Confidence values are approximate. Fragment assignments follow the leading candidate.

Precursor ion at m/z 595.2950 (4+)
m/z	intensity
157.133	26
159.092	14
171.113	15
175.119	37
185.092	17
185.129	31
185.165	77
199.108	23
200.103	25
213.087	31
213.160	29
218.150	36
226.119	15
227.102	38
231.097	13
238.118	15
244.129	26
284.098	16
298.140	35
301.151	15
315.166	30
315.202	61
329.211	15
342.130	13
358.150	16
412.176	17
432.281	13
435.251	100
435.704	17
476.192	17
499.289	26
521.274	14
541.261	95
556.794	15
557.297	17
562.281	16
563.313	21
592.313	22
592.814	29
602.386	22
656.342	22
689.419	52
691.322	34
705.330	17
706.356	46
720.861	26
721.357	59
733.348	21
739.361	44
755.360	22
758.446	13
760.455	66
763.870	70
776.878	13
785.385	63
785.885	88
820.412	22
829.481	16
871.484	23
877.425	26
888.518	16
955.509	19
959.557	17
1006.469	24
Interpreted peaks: 218.150 (y2), 315.202 (y3), 499.289 (y5), 955.509 (y8), 563.313 (y10++), 706.356 (y13++), 763.870 (y14++), 820.412 (y15++), 244.129 (b2), 541.261 (b5), 739.361 (b7), 755.360 (y14-NH3++), 226.119 (b2-H2O), 227.102 (b2-NH3), 721.357 (b7-H2O), 298.140 (int PEA), 342.130 (int DPE)
Candidate: KDPEAPTIDGNDAVYRHPSPAK
Posterior probability: 0.90
Modifications: none | Chemical formula: C103H160N30O35 | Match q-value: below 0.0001 | From protein: N-acetyltransferase domain-containing protein (SPO3251, Q5LNF4) | Residues the ladder does not order: K1-D2, P3-A5, P6-T7, G10-D12, A13-V14, Y15-H17, P18-S19, A21-K22

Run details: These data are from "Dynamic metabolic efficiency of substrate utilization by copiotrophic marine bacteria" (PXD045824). The study's record names Alteromonas macleodii and Ruegeria pomeroyi DSS-3. Recorded for this sample: strain: DSS-3; material: cells; medium: glucose + acetate. The protease used was trypsin. Run on Orbitrap Fusion.